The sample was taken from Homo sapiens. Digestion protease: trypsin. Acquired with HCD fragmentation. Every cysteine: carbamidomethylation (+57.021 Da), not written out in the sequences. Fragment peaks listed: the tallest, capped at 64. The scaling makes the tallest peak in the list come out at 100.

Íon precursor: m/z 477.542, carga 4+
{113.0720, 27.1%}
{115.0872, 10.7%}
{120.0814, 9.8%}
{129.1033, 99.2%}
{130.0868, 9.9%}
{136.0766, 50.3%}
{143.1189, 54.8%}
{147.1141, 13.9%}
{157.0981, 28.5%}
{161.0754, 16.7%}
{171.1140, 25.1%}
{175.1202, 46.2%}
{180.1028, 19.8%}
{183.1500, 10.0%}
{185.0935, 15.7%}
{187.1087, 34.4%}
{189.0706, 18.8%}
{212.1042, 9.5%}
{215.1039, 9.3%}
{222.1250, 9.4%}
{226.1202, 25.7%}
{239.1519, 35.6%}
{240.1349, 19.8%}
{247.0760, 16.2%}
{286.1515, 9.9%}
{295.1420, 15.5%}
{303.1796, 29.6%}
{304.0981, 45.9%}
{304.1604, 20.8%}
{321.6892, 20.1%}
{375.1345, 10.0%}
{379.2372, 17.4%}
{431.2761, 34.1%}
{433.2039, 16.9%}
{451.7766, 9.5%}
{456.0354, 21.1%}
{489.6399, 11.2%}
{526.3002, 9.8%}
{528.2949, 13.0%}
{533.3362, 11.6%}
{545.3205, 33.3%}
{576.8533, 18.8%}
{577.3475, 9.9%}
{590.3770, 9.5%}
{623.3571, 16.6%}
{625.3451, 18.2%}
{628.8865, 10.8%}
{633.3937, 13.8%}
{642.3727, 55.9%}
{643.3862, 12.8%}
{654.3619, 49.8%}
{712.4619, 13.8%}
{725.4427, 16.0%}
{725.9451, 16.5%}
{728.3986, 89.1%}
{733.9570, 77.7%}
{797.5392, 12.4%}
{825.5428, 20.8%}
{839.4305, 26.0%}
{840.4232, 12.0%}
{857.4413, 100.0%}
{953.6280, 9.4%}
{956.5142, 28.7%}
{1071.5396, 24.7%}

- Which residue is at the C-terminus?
  Arginine, i.e. R.

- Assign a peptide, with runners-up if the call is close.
  SPQKPIVRVFLPNKQR
Reliability: high, 99%
Close rivals: -

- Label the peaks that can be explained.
  immonium F 120.0814 | a2 157.0981 | y1 175.1202 | b2 185.0935 | y2-NH3 286.1515 | b3-H2O 295.1420 | y2 303.1796 | y5^2 321.6892 | y3 431.2761 | y12^3 489.6399 | y4-NH3 528.2949 | y4 545.3205 | b10^2 576.8533 | y5-NH3 625.3451 | y10^2 628.8865 | b11^2 633.3937 | y5 642.3727 | y12-NH3^2 725.4427 | y12-NH3^2+i 725.9451 | y12^2 733.9570

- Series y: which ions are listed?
  y1, y2, y3, y4, y5, y10 and y12.

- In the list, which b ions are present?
  b2, b10 and b11.